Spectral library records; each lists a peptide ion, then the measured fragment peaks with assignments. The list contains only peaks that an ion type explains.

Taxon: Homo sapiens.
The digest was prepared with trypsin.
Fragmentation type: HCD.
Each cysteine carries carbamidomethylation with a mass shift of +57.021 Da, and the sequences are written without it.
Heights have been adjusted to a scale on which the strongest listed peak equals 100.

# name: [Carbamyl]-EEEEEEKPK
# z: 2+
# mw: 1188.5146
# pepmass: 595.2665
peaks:
1. 102.055, 76 Imm-E
2. 129.102, 79 y1-H2O
3. 130.086, 15 y1-NH3
4. 145.061, 53 a1
5. 147.113, 32 y1
6. 173.056, 100 b1
7. 226.154, 22 y2-H2O
8. 231.098, 16 int. EE-CO
9. 240.134, 17 int. EK-H2O
10. 241.082, 55 int. EE-H2O
11. 244.165, 78 y2
12. 258.145, 13 int. EK
13. 259.093, 57 int. EE
14. 284.089, 6 b2-H2O
15. 302.099, 21 b2
16. 370.125, 20 int. EEE-H2O
17. 372.259, 31 y3
18. 387.189, 4 int. EEK
19. 388.135, 18 int. EEE
20. 431.141, 14 b3
21. 435.713, 14 y7-H2O^2+
22. 444.719, 5 y7^2+
23. 483.294, 5 y4-H2O
24. 500.238, 21 y8-H2O^2+
25. 501.304, 28 y4
26. 517.179, 5 int. EEEE
27. 586.752, 48 precursor-NH3^2+
28. 630.345, 51 y5
29. 741.379, 7 y6-H2O
30. 759.388, 56 y6
31. 888.432, 42 y7
32. 1017.476, 40 y8
Reliability: 99%